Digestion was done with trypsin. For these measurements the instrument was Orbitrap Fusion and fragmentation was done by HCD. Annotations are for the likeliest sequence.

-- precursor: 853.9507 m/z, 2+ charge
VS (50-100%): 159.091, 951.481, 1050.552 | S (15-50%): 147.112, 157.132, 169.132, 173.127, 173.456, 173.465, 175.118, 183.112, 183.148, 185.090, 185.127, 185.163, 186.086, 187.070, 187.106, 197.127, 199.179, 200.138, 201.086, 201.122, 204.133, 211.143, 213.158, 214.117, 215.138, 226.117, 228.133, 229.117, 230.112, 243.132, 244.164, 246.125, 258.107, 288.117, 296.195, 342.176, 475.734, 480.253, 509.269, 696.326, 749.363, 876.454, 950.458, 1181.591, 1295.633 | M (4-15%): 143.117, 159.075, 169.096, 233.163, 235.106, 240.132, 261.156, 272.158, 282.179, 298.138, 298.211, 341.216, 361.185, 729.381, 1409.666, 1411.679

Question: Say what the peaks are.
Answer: y1 = 175.118; y4 = 480.253; y6 = 696.326; y9 = 951.481; y10 = 1050.552; y11 = 1181.591; y12 = 1295.633; y13 = 1409.666; b2 = 185.127; b3 = 298.211; b5-NH3 = 509.269; a2 = 157.132; internal LLN = 341.216; internal LNN = 342.176

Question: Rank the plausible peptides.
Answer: ALLNNMVVGVSEGFTR, 99%

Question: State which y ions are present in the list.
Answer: y1, y4, y6, y9, y10, y11, y12 and y13.

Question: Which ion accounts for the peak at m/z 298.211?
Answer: The peak at m/z 298.211 is assigned to b3, which represents the first 3 residues (ALL), charge 1+.